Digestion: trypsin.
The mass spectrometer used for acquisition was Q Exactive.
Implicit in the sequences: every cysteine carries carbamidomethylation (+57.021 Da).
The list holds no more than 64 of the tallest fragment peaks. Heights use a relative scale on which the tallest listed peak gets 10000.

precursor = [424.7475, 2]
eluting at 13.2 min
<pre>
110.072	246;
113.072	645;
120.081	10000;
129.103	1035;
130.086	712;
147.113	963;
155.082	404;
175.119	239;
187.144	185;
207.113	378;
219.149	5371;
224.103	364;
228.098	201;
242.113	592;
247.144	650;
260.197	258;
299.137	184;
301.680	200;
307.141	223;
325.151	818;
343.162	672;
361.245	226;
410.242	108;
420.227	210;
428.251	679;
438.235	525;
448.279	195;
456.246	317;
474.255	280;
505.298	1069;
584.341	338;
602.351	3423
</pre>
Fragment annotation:
| m/z | ion |
|---|---|
| 147.113 | y1 |
| 260.197 | y2 |
| 361.245 | y3 |
| 448.279 | y4 |
| 505.298 | y5 |
| 602.351 | y6 |
| 301.680 | y6^2 |
| 247.144 | b2 |
| 129.103 | y1-H2O |
| 130.086 | y1-NH3 |
| 584.341 | y6-H2O |
| 219.149 | a2 |
| 155.082 | int(PG) |
| 224.103 | int(PGS-H2O) |
| 242.113 | int(PGS) |
| 343.162 | int(PGST) |
| 456.246 | int(PGSTL) |
| 120.081 | Imm-F |
Sequence: FVPGSTLK - very high, 99%
Formula: C40H65N9O11
Calculated mass: 847.4804 Da
Share of listed intensity explained: 84%
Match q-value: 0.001
Precursor neutral mass: 847.480 Da
Order taken from the database: F1-V2